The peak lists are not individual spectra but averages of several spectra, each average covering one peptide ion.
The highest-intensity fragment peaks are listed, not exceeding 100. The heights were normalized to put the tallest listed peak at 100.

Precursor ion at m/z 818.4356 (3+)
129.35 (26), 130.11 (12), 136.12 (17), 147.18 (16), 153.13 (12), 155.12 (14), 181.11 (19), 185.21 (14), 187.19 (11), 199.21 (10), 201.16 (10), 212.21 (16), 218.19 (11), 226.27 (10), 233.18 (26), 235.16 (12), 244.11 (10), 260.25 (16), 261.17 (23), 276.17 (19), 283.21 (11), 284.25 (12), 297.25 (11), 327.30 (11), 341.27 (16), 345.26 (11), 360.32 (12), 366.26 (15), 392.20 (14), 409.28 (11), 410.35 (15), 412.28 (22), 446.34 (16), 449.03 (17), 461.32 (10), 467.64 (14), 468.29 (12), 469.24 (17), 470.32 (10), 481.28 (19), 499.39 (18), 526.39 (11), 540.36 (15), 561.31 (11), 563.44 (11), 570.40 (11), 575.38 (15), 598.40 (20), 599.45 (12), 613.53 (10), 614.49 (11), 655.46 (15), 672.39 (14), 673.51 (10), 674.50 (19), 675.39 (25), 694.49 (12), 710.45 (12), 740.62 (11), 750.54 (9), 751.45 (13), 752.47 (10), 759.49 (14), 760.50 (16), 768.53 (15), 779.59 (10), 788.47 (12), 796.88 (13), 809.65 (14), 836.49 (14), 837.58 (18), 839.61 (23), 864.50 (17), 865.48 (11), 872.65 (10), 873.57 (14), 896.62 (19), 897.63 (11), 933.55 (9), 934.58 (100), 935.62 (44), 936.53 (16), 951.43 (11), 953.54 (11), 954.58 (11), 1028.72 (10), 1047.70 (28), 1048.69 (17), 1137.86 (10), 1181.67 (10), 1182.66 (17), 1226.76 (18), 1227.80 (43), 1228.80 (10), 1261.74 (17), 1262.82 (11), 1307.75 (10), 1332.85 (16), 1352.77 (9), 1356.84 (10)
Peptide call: PTAASAVGLAGPGAADVLPYVEADLK
How sure: confident
Intensity explained: 37%
Bond coverage: 19 of 25
Order taken from the database: P1-T2, S5-A6, P12-A14, A23-D24
Fragment matches: y_8 at 934.58; y_8 iso1 at 935.62; y_9 at 1047.70; b_10 at 839.61; b_7 at 598.40; b_11 at 896.62; y_6 at 674.50; y_7 at 837.58; b_6 at 499.39; Y immonium at 136.12; y_11 at 1261.74; y_9 iso1 at 1048.69; y_4 at 446.34; b_4 at 341.27; y_12 at 1332.85; b_18^2 at 760.50; y_1 at 147.18; y_2 at 260.25; b_9 at 768.53; b_8 at 655.46; y_5 at 575.38; b_5-18 at 410.35; y_11 iso1 at 1262.82; b_11 iso1 at 897.63; a_7 at 570.40; y_15^2 at 779.59; b_16 at 1307.75; b_2 at 199.21; b_9-18 at 750.54

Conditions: Species: Zea mays. Fragmentation by HCD. Low-resolution MS/MS; allow 0.5 m/z on fragment masses.